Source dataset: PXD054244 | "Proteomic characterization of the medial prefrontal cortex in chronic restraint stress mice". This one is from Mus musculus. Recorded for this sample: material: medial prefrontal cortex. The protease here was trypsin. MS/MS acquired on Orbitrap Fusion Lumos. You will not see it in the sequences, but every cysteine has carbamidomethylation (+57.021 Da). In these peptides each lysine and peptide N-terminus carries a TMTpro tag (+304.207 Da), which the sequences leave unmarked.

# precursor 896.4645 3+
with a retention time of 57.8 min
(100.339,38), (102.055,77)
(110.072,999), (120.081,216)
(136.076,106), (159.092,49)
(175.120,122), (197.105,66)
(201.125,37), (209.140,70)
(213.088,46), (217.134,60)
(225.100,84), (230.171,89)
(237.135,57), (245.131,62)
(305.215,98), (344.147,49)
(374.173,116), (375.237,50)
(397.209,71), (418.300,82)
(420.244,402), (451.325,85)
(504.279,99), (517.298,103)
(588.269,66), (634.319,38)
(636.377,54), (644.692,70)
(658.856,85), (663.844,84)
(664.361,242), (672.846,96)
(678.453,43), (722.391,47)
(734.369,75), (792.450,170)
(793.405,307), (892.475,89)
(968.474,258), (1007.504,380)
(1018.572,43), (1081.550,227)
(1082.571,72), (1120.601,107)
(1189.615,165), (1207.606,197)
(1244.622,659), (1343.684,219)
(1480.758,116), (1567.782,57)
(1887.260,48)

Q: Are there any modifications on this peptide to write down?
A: No, none to report.

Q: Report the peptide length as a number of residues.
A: Peptide length = 20 residues.

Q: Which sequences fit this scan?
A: DPFEVDLSHVYLAYTEESLR
Est. probability: 0.90

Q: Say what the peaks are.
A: {"110.072": "imm. H", "1244.622": "y10", "420.244": "b1", "1007.504": "b6", "793.405": "b4", "968.474": "y8", "664.361": "b3", "1081.550": "y9", "1343.684": "y11", "120.081": "imm. F", "1207.606": "b8", "1189.615": "b8-H2O", "175.120": "y1", "374.173": "int PFE", "1480.758": "y12", "1120.601": "b7", "136.076": "imm. Y", "517.298": "b2", "504.279": "y4", "305.215": "tag ion", "672.846": "b9 2+", "892.475": "b5", "225.100": "int SH", "663.844": "b9-H2O 2+", "102.055": "imm. E", "734.369": "y6", "209.140": "int HV-CO", "197.105": "int SH-CO", "588.269": "int PFEVD", "245.131": "int PF", "217.134": "int PF-CO", "237.135": "int HV", "1567.782": "y13", "636.377": "a3", "375.237": "y3", "344.147": "int EVD", "201.125": "int LS"}

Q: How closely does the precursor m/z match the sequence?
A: The error is +9.9 ppm relative to the theoretical m/z of 896.4556.